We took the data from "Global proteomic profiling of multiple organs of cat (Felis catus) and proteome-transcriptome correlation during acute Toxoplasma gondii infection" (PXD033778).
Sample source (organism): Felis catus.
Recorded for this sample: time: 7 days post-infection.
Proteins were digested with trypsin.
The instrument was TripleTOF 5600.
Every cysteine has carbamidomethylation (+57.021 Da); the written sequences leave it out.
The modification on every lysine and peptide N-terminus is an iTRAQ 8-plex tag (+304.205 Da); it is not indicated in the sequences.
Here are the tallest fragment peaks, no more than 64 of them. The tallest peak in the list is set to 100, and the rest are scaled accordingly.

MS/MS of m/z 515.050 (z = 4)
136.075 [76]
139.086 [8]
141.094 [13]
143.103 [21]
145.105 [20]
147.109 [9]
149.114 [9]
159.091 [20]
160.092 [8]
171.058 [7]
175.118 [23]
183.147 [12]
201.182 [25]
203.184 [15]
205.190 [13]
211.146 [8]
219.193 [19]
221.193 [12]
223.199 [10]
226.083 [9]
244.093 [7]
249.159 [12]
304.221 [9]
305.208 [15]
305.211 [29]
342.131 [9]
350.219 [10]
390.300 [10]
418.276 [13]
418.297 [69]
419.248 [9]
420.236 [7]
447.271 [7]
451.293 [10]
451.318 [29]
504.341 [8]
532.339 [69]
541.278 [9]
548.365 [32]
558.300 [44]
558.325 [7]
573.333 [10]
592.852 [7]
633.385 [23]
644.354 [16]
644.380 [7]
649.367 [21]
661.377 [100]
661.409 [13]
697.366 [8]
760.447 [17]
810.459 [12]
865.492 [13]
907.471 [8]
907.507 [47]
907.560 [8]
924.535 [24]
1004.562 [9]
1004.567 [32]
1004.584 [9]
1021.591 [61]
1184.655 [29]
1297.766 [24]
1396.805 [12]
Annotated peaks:
b3 661.377
Y immonium 136.075
b1 418.297
b2 532.339
y9 1021.591
y8-NH3 907.507
y5 558.300
y10 1184.655
cleaved tag 305.211
y8 924.535
y1 175.118
a3 633.385
y11 2+ 649.367
b4 760.447
b3-NH3 644.354
internal PL-CO 183.147
y7-NH3 810.459
y12 1396.805
a1 390.300
internal NE-H2O 226.083
y9-NH3 1004.562
y5-NH3 541.278
y6-NH3 697.366
a2 504.341
internal PL 211.146
internal NE 244.093
Best hit: LNEVLYPPLRPSQAR 0.99
PTMs: only the fixed ones; Elemental formula: C86[13C]7H153N26[15N]O25; Theoretical neutral mass: 2056.1736 Da; Cleavages seen: 9 of 14; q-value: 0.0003; Protein: 1-phosphatidylinositol 4,5-bisphosphate phosphodiesterase (PLCB3, A0ABI8ANY7); Location: 259-273; Taxon: Felis catus; Observed mass: 2056.171 Da